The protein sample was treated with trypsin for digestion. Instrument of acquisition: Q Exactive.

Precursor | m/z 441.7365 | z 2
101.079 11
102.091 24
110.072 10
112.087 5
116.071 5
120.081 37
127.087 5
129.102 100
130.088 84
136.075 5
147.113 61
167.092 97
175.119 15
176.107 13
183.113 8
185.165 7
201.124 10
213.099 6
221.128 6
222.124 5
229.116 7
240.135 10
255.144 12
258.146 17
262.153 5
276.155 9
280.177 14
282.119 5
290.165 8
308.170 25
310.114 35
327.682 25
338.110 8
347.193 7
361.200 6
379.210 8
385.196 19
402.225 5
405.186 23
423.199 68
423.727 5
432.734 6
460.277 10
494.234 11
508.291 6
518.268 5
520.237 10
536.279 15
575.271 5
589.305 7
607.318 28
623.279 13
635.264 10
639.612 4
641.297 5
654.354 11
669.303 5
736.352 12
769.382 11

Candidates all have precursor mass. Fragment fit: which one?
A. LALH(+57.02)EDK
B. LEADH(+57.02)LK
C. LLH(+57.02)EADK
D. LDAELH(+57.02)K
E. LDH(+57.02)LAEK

E, that is, LDH(+57.02)LAEK. Count the b and y ions that match: 4 for A, 5 for B, 4 for C, 7 for D and 13 for E.

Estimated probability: 0.90
Peak labels: imm(H) (110.07); y1-18 (129.10); y1-17 (130.09); y1 (147.11); a2 (201.12); b2 (229.12); y2-18 (258.15); y2 (276.16); int H(+57.02)L-28 (280.18); int DH(+57.02)-28 (282.12); int H(+57.02)L (308.17); int DH(+57.02) (310.11); y5^2+ (327.68); y3 (347.19); int H(+57.02)LA (379.21); y6^2+ (385.20); b3-18 (405.19); b3 (423.20); prec-18^2+ (432.73); y4 (460.28); int DH(+57.02)LA (494.23); b4-18 (518.27); b4 (536.28); b5-18 (589.31); b5 (607.32); y5 (654.35); b6 (736.35); y6 (769.38)